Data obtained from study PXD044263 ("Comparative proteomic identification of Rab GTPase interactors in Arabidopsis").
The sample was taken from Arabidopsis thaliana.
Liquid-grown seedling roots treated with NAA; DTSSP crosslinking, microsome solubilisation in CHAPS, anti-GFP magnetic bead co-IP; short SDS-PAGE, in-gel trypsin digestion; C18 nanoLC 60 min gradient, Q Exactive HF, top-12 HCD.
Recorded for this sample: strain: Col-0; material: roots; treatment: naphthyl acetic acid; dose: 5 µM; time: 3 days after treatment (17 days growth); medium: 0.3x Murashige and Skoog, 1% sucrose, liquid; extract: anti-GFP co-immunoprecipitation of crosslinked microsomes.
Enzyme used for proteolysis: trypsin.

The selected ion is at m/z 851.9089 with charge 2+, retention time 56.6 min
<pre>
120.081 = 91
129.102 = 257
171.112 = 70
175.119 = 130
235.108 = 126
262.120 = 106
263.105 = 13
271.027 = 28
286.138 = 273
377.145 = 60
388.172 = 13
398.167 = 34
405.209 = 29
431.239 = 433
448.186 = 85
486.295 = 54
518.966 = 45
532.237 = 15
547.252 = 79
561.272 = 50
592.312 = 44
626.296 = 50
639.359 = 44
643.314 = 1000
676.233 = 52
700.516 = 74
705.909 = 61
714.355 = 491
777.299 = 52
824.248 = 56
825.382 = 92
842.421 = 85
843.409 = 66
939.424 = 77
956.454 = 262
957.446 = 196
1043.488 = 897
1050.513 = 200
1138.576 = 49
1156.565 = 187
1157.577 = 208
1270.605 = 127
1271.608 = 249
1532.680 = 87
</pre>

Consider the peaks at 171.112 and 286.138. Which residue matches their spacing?
A residue mass of 115.027, that of aspartate (D), matches the observed gap of 115.026.

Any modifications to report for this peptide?
Nope.

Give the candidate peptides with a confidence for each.
VADFNLSNQAPDNAAR
Match probability: 99%
Alternative assignments: none in contention

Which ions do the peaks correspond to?
175.119 [y1], 431.239 [y4], 643.314 [y6], 714.355 [y7], 842.421 [y8], 956.454 [y9], 1043.488 [y10], 1156.565 [y11], 1270.605 [y12], 1532.680 [y14], 171.112 [b2], 286.138 [b3], 547.252 [b5], 1157.577 [b11], 626.296 [y6-NH3], 825.382 [y8-NH3], 939.424 [y9-NH3], 1138.576 [y11-H2O], 843.409 [precursor-NH3++], 262.120 [int(FN)], 377.145 [int(DFN)], 398.167 [int(APDN)], 448.186 [int(ADFN)], 120.081 [imm. F]

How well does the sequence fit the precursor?
Computed m/z 851.9108, giving -2.2 ppm error.

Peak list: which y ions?
y1, y4, y6, y7, y8, y9, y10, y11, y12 and y14.

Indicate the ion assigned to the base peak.
The peak at m/z 643.314 is y6: the last 6 residues (PDNAAR), charge 1+.